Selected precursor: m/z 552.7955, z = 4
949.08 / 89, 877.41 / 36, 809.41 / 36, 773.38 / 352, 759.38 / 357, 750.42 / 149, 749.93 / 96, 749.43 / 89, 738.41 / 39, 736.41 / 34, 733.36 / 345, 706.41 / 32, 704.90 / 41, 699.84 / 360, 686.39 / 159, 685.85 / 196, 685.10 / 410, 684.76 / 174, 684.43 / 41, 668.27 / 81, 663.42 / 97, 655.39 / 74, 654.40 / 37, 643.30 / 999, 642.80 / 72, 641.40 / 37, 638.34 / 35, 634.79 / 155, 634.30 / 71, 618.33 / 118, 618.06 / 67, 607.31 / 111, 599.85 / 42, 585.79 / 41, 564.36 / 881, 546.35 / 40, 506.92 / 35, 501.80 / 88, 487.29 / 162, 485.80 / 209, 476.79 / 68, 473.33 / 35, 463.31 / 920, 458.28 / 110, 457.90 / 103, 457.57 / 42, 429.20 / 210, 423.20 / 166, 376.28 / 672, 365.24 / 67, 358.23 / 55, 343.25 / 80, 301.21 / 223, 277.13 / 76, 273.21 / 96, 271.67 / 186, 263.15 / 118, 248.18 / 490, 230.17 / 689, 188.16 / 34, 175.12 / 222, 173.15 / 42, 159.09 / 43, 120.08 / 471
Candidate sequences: {"[TMT6plex]-AWMDGSHRDIFVTSK[TMT6plex]": 0.99}
Monoisotopic mass: 2207.1563 Da | Mass error: -1.5 ppm | Explained intensity: 60% | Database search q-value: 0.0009 | Organism: Homo sapiens | Precursor neutral mass: 2207.153 Da | Order taken from the database: G5-S6, H7-R8
Fragment assignments:
y1: 376.28
y2: 463.31
y3: 564.36
y4: 663.42
y11++: 738.41
b1: 301.21
b2: 487.29
b3: 618.33
b4: 733.36
b6: 877.41
b8++: 585.79
b9++: 643.30
b9+++: 429.20
b10++: 699.84
b11++: 773.38
y3-H2O: 546.35
b9-H2O++: 634.30
b9-NH3++: 634.79
a1: 273.21
immonium F: 120.08
immonium W: 159.09
whole tag: 230.17

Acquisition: Biological source: Homo sapiens. Recorded for this sample: material: lung tissue; clinical group: never-smoker lung adenocarcinoma without EGFR or ALK alteration; extract: tryptic peptides, high-pH reversed-phase fraction, global proteome; fraction: 14. Cleaved with trypsin. Setup: Q Exactive, HCD.